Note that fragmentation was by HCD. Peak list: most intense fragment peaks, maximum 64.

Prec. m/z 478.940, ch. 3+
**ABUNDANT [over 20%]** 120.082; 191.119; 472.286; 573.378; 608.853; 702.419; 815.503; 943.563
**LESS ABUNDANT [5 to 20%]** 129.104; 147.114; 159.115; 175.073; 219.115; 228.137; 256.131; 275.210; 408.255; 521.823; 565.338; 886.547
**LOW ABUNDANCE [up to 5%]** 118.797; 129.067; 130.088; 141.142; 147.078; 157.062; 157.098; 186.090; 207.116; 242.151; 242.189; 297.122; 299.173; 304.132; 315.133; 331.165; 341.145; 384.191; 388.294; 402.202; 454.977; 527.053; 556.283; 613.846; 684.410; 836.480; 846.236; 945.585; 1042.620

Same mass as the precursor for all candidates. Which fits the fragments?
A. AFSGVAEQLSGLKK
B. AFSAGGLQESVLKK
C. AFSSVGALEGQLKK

Best fit: C
Matched b and y ion counts: 6 for A, 6 for B and 14 for C.

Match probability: 99%
Identified fragments: 120.082 -> Imm-F | 129.067 -> GA internal | 129.104 -> y1-H2O | 130.088 -> y1-NH3 | 147.078 -> SS-CO internal | 147.114 -> y1 | 157.062 -> SS-H2O internal | 157.098 -> VG internal | 175.073 -> SS internal | 186.090 -> GQ internal | 191.119 -> a2 | 219.115 -> b2 | 228.137 -> VGA internal | 242.151 -> QL internal | 242.189 -> LK internal | 275.210 -> y2 | 297.122 -> EGQ-H2O internal | 299.173 -> GQL internal | 315.133 -> EGQ internal | 331.165 -> SSVG internal | 388.294 -> y3 | 408.255 -> y7++ | 472.286 -> y9++ | 521.823 -> y10++ | 565.338 -> y11++ | 573.378 -> y5 | 608.853 -> y12++ | 684.410 -> y6-H2O | 702.419 -> y6 | 815.503 -> y7 | 886.547 -> y8 | 943.563 -> y9